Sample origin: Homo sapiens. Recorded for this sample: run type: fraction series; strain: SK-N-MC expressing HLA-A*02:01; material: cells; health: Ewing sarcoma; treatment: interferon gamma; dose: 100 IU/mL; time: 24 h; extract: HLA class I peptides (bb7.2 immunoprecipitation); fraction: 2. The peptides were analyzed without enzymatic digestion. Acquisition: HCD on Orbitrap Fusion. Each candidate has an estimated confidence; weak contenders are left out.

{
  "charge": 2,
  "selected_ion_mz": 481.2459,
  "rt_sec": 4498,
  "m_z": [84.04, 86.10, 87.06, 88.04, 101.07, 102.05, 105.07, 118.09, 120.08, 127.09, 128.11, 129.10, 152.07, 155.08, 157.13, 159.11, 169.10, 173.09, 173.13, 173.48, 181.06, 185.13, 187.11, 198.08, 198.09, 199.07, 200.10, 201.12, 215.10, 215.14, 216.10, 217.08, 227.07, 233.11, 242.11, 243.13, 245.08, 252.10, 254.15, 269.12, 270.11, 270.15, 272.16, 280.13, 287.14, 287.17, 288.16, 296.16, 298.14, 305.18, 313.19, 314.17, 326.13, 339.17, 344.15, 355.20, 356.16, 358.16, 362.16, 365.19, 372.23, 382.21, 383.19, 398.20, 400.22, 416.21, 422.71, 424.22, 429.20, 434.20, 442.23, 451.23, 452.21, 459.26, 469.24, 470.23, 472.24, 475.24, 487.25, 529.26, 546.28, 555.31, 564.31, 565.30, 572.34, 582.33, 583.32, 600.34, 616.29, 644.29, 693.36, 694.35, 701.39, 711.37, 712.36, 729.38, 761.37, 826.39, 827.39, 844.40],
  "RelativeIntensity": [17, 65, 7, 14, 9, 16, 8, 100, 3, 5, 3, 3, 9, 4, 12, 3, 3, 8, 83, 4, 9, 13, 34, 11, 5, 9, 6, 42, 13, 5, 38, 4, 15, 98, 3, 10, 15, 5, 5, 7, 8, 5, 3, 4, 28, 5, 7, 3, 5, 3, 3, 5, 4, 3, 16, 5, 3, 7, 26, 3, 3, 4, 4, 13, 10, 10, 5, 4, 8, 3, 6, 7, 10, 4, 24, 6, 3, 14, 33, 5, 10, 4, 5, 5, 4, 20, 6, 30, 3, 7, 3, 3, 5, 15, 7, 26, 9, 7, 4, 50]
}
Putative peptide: SLSQALEDV
Reliability: very high, 99%
Molecular formula: C40H68N10O17; Monoisotopic mass: 960.4764 Da; Error: +0.9 ppm; Matched intensity: 79%; Backbone bonds with an ion: 7 of 8; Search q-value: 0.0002; Protein's organism: Homo sapiens; Residues whose order the peaks leave open: S1-L2
What each peak is: 84.04 Imm-E-H2O; 86.10 Imm-L/I; 88.04 Imm-D; 101.07 Imm-Q; 102.05 Imm-E; 118.09 y1; 157.13 internal-AL-CO; 173.13 a2; 185.13 internal-AL; 198.09 internal-SQ-H2O; 200.10 internal-QA; 201.12 b2; 215.10 y2-H2O; 215.14 internal-LE-CO; 216.10 internal-SQ; 217.08 internal-ED-CO; 227.07 internal-ED-H2O; 233.11 y2; 243.13 internal-LE; 245.08 internal-ED; 269.12 internal-SQA-H2O; 270.15 b3-H2O; 287.14 internal-SQA; 288.16 b3; 296.16 internal-ALE-H2O; 313.19 internal-QAL; 314.17 internal-ALE; 344.15 y3-H2O; 358.16 internal-LED; 362.16 y3; 398.20 b4-H2O; 400.22 internal-LSQA; 416.21 b4; 429.20 internal-ALED; 442.23 internal-QALE; 459.26 a5; 469.24 b5-H2O; 470.23 b5-NH3; 472.24 parent-H2O^2+; 475.24 y4; 487.25 b5; 546.28 y5; 572.34 a6; 582.33 b6-H2O; 600.34 b6; 701.39 a7; 711.37 b7-H2O; 729.38 b7; 761.37 y7; 826.39 b8-H2O; 827.39 b8-NH3; 844.40 b8